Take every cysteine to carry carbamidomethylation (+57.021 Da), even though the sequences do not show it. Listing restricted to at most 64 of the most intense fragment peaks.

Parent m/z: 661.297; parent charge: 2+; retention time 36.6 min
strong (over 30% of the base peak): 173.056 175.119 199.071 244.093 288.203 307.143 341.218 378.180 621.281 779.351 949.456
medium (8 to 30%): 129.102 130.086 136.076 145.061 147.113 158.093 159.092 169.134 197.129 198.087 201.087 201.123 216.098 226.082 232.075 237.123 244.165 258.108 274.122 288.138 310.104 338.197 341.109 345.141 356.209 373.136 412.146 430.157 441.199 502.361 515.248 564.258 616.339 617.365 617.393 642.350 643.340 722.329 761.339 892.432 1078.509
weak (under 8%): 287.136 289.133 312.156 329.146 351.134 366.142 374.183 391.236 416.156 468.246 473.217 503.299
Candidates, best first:
1. N[+0.9840]GAEGIGTGWACK (prob. 99%)
Mods: deamidation on N1 | Theoretical neutral mass: 1320.5769 Da | Protein: DNA topoisomerase 2-beta (TOP2B, Q02880) | Precursor neutral mass: 1320.579 Da | Order taken from the database: N1-G2
Identified fragments: 129.102 [y1-H2O], 130.086 [y1-NH3], 145.061 [a2], 147.113 [y1], 159.092 [imm(W)], 173.056 [b2], 201.087 [AE internal], 216.098 [a3], 226.082 [b3-H2O], 232.075 [AC internal], 244.093 [b3], 258.108 [GAE internal], 289.133 [y2-H2O], 307.143 [y2], 345.141 [a4], 373.136 [b4], 378.180 [y3], 412.146 [b5-H2O], 430.157 [b5], 564.258 [y4], 621.281 [y5], 722.329 [y6], 761.339 [y7-H2O], 779.351 [y7], 892.432 [y8], 949.456 [y9]

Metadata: The specimen is from Homo sapiens. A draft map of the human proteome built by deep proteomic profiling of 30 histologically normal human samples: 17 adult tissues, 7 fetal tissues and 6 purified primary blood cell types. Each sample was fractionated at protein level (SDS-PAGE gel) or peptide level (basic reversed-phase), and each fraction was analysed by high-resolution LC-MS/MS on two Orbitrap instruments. Fragmentation = HCD.